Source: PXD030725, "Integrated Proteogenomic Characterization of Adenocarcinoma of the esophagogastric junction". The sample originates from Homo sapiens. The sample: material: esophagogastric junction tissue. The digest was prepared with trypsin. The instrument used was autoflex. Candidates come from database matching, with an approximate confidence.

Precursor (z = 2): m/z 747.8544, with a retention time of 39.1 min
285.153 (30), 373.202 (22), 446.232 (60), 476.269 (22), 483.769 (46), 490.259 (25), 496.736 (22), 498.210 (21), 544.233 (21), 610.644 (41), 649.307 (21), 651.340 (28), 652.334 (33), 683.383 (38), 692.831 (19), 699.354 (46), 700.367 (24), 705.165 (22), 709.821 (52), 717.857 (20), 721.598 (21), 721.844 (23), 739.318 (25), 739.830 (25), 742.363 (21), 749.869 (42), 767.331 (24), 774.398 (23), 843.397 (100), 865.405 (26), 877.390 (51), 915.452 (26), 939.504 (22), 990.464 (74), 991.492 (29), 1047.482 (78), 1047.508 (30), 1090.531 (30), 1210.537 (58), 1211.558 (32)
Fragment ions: 446.232: y4+ | 877.390: y8+ | 990.464: y9+ +I | 1047.482: y10+ +G | 1210.537: y11+ +Y | 285.153: b3+ +NAV
Top candidate: NAVYGIDAMNPSSR [90%]
Formula: C62H99N19O22S | Theoretical neutral mass: 1493.6933 Da | Mass error: +0.6 ppm | Explained intensity: 26% | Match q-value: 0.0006 | Protein match: Eukaryotic translation initiation factor 3 subunit J (EIF3J, O75822) | Measured neutral mass: 1493.694 Da | Specificity: one end was not made by the enzyme